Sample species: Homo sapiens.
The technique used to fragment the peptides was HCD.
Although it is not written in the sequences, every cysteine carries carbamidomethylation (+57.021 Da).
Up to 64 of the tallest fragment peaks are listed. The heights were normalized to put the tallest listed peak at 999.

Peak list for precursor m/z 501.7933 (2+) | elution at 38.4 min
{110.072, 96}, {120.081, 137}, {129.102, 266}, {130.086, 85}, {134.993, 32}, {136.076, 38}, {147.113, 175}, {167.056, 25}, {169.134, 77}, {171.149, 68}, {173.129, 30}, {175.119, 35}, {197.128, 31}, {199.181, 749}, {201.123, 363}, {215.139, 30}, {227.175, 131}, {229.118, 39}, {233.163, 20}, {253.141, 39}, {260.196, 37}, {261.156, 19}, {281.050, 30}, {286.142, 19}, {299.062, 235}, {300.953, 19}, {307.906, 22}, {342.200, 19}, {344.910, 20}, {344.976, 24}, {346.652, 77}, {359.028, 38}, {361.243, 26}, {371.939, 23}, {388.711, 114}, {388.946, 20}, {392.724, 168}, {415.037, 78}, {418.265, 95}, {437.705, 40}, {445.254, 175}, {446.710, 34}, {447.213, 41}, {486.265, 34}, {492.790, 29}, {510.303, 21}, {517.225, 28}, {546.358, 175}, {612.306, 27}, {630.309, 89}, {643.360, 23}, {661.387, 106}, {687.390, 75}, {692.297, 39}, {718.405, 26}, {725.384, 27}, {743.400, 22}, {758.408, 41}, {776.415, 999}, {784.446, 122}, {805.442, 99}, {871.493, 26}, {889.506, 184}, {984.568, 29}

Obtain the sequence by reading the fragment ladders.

Converting the precursor at m/z 501.7933 (2+) to neutral mass gives 1001.572 Da.

y series from the C-terminal end, starting value H2O + H+ (19.018):
y1 147.113: +128.095 = K
y2 260.196: +113.083 = L/I
y3 361.243: +101.047 = T
y4 418.265: +57.022 = G
y5 546.358: +128.093 = K
y6 661.387: +115.029 = D
y7 776.415: +115.028 = D
y8 889.506: +113.091 = L/I
Remaining mass between the last y ion and MH+: 113.07 = L/I

The b ladder begins at 1.007 (a proton) and is read from the N-terminus:
b2 227.175: +226.168 = a mass that would fit L/I + L/I
b3 342.200: +115.025 = D
b? 743.400: +401.200 = a gap (residues unknown)
The whole peptide (MH+ - H2O) lies 241.17 above the last b ion, matching a gap, perhaps K + L/I

The matched sequence, LIDDKGTIK, has a theoretical mass of 1001.576 Da. Telling L from I takes more than these masses.

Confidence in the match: 0.99
Peak assignments: 147.113 [y1] | 260.196 [y2] | 361.243 [y3] | 418.265 [y4] | 546.358 [y5] | 661.387 [y6] | 776.415 [y7] | 388.711 [y7²⁺] | 889.506 [y8] | 445.254 [y8²⁺] | 227.175 [b2] | 342.200 [b3] | 743.400 [b7] | 129.102 [y1-H2O] | 130.086 [y1-NH3] | 201.123 [y4-NH3²⁺] | 758.408 [y7-H2O] | 871.493 [y8-H2O] | 725.384 [b7-H2O] | 199.181 [a2] | 492.790 [parent-H2O²⁺] | 197.128 [int. TI-H2O] | 215.139 [int. TI] | 229.118 [int. ID]